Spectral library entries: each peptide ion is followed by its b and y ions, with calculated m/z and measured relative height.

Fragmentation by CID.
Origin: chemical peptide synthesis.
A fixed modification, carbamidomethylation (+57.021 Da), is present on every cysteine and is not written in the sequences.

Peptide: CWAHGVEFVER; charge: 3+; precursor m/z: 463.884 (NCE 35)
175.119 (476) = y1
202.119 (38) = y3 2+
275.653 (501) = y4 2+
278.110 (174) = b4 2+
304.162 (430) = y2
306.621 (282) = b5 2+
340.174 (80) = y5 2+
347.117 (278) = b2
356.155 (531) = b6 2+
403.230 (682) = y3
418.154 (268) = b3
418.219 (268) = y7 2+
420.677 (908) = b7 2+
486.749 (198) = y8 2+
494.211 (269) = b8 2+
522.267 (840) = y9 2+
543.745 (116) = b9 2+
550.298 (999) = y4
555.213 (187) = b4
608.266 (72) = b10 2+
612.235 (151) = b5
615.307 (249) = y10 2+
679.341 (946) = y5
711.303 (248) = b6
778.409 (126) = y6
835.431 (105) = y7
840.346 (214) = b7
972.490 (18) = y8
987.414 (39) = b8
1086.483 (14) = b9

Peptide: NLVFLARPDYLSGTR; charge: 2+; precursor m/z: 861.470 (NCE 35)
276.167 (5) = y2
327.203 (63) = b3
333.188 (10) = y3
406.201 (2) = y7 2+
420.220 (18) = y4
456.277 (6) = b8 2+
474.271 (25) = b4
513.790 (3) = b9 2+
533.304 (29) = y5
568.296 (17) = y10 2+
587.355 (21) = b5
595.322 (5) = b10 2+
624.838 (18) = y11 2+
658.392 (17) = b6
696.367 (999) = y6
698.373 (40) = y12 2+
747.907 (21) = y13 2+
774.414 (6) = b14 2+
804.449 (47) = y14 2+
811.394 (31) = y7
814.493 (137) = b7
908.447 (302) = y8
911.546 (8) = b8
1026.573 (950) = b9
1064.548 (9) = y9
1135.585 (14) = y10
1189.636 (44) = b10
1248.670 (7) = y11
1302.720 (45) = b11
1389.753 (26) = b12
1395.738 (7) = y12
1446.774 (17) = b13
1494.806 (17) = y13
1547.822 (42) = b14

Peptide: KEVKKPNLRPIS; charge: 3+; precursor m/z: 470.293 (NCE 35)
179.110 (4) = b3 2+
219.134 (11) = y2
243.158 (25) = b4 2+
258.145 (35) = b2
293.190 (19) = y5 2+
307.205 (22) = b5 2+
316.187 (24) = y3
350.211 (6) = y6 2+
355.732 (16) = b6 2+
357.213 (34) = b3
398.737 (238) = y7 2+
412.753 (69) = b7 2+
462.785 (490) = y8 2+
469.295 (3) = b8 2+
472.288 (1) = y4
485.308 (65) = b4
526.832 (77) = y9 2+
547.346 (76) = b9 2+
576.367 (237) = y10 2+
585.372 (86) = y5
595.872 (88) = b10 2+
613.403 (35) = b5
640.888 (999) = y11 2+
652.414 (285) = b11 2+
699.415 (33) = y6
710.456 (8) = b6
796.468 (129) = y7
824.499 (6) = b7
924.562 (15) = y8
1052.657 (3) = y9

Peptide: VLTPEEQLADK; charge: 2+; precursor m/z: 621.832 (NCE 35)
213.160 (129) = b2
262.140 (25) = y2
314.207 (300) = b3
333.177 (27) = y3
411.260 (3) = b4
446.261 (11) = y4
465.232 (202) = y8 2+
515.756 (627) = y9 2+
540.303 (5) = b5
572.298 (15) = y10 2+
574.320 (14) = y5
669.345 (12) = b6
703.362 (11) = y6
797.404 (7) = b7
832.405 (20) = y7
910.488 (10) = b8
929.457 (999) = y8
981.525 (23) = b9
1030.505 (529) = y9
1096.552 (20) = b10
1143.589 (3) = y10

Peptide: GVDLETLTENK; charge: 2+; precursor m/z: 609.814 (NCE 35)
261.156 (164) = y2
272.124 (232) = b3
353.193 (5) = y6 2+
385.208 (190) = b4
390.198 (261) = y3
417.714 (4) = y7 2+
474.256 (134) = y8 2+
491.246 (999) = y4
514.251 (494) = b5
531.769 (147) = y9 2+
581.304 (30) = y10 2+
604.330 (62) = y5
615.298 (44) = b6
705.378 (911) = y6
728.383 (659) = b7
829.430 (260) = b8
834.420 (700) = y7
947.504 (190) = y8
958.473 (123) = b9
1062.531 (451) = y9
1072.516 (96) = b10

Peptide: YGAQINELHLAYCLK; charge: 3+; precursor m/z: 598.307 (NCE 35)
221.092 (181) = b2
260.197 (9) = y2
292.129 (111) = b3
292.149 (111) = y4 2+
384.210 (1) = y6 2+
420.188 (118) = b4
420.228 (118) = y3
452.739 (105) = y7 2+
509.281 (232) = y8 2+
513.754 (96) = b9 2+
533.272 (117) = b5
570.296 (46) = b10 2+
573.802 (64) = y9 2+
583.291 (102) = y4
630.824 (676) = y10 2+
647.315 (13) = b6
654.328 (125) = y5
687.346 (999) = b12 2+
687.366 (999) = y11 2+
767.361 (132) = b13 2+
767.412 (132) = y6
776.357 (74) = b7
786.914 (764) = y13 2+
889.441 (20) = b8
904.471 (61) = y7
1017.555 (17) = y8
1026.500 (11) = b9
1146.598 (3) = y9
1210.621 (2) = b11
1260.641 (5) = y10
1373.685 (1) = b12
1373.725 (1) = y11

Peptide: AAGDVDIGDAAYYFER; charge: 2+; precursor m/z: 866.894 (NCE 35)
304.162 (23) = y2
315.130 (38) = b4
414.198 (63) = b5
451.230 (123) = y3
529.225 (96) = b6
546.243 (2) = y9 2+
614.293 (340) = y4
642.309 (247) = b7
699.331 (62) = b8
709.833 (12) = y12 2+
767.346 (3) = y13 2+
777.357 (275) = y5
814.358 (81) = b9
831.376 (17) = y15 2+
848.394 (234) = y6
885.395 (59) = b10
919.431 (145) = y7
956.432 (132) = b11
1034.458 (156) = y8
1091.479 (999) = y9
1119.495 (133) = b12
1204.563 (220) = y10
1282.559 (83) = b13
1319.590 (344) = y11
1418.659 (54) = y12
1429.627 (34) = b14
1533.686 (8) = y13
1558.670 (27) = b15
1590.707 (7) = y14

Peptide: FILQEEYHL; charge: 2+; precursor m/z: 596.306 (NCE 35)
261.160 (375) = b2
269.161 (42) = y2
281.137 (1) = y4 2+
374.244 (107) = b3
409.688 (12) = y6 2+
432.224 (94) = y3
466.230 (376) = y7 2+
502.302 (72) = b4
522.772 (33) = y8 2+
530.759 (184) = b8 2+
561.267 (130) = y4
631.345 (57) = b5
690.309 (341) = y5
760.388 (45) = b6
818.368 (343) = y6
923.451 (23) = b7
931.452 (999) = y7
1044.536 (21) = y8
1060.510 (7) = b8

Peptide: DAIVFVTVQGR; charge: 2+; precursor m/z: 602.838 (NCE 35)
175.119 (11) = y1
187.071 (33) = b2
232.140 (260) = y2
280.661 (4) = y5 2+
300.155 (398) = b3
330.195 (1) = y6 2+
360.199 (398) = y3
399.224 (429) = b4
453.264 (61) = y8 2+
459.267 (444) = y4
509.806 (132) = y9 2+
545.324 (23) = y10 2+
546.292 (370) = b5
560.315 (625) = y5
645.361 (444) = b6
659.383 (438) = y6
746.408 (447) = b7
806.452 (999) = y7
845.477 (301) = b8
905.520 (634) = y8
973.535 (257) = b9
1018.604 (12) = y9
1030.557 (62) = b10

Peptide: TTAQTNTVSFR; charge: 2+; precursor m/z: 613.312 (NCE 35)
175.119 (40) = y1
203.103 (112) = b2
274.140 (33) = b3
305.171 (16) = y5 2+
322.187 (181) = y2
362.193 (5) = y6 2+
402.198 (181) = b4
409.219 (999) = y3
412.717 (8) = y7 2+
476.746 (130) = y8 2+
503.246 (845) = b5
508.288 (252) = y4
512.265 (515) = y9 2+
562.788 (69) = y10 2+
609.336 (39) = y5
617.289 (2) = b6
718.337 (54) = b7
723.378 (490) = y6
817.405 (195) = b8
824.426 (851) = y7
904.437 (43) = b9
952.485 (362) = y8
1023.522 (451) = y9
1051.505 (25) = b10
1124.569 (2) = y10

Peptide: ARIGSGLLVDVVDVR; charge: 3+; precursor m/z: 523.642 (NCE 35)
171.118 (5) = b3 2+
175.119 (20) = y1
195.111 (1) = y3 2+
199.629 (4) = b4 2+
228.146 (8) = b2
243.145 (1) = b5 2+
244.645 (2) = y4 2+
271.656 (2) = b6 2+
274.187 (143) = y2
294.179 (27) = y5 2+
328.198 (52) = b7 2+
341.230 (6) = b3
351.693 (27) = y6 2+
389.214 (325) = y3
398.251 (3) = b4
457.769 (98) = y8 2+
485.283 (97) = b5
488.283 (760) = y4
491.788 (523) = b10 2+
514.311 (7) = y9 2+
541.322 (999) = b11 2+
586.338 (4) = y11 2+
587.351 (267) = y5
590.856 (240) = b12 2+
614.848 (2) = y12 2+
648.370 (168) = b13 2+
655.389 (180) = b7
671.390 (9) = y13 2+
697.904 (82) = b14 2+
702.378 (827) = y6
749.441 (1) = y14 2+
768.473 (428) = b8
801.446 (205) = y7
867.541 (57) = b9
914.531 (15) = y8
982.568 (81) = b10
1027.615 (1) = y9
1081.636 (11) = b11
1084.636 (1) = y10
1180.705 (1) = b12
1295.732 (1) = b13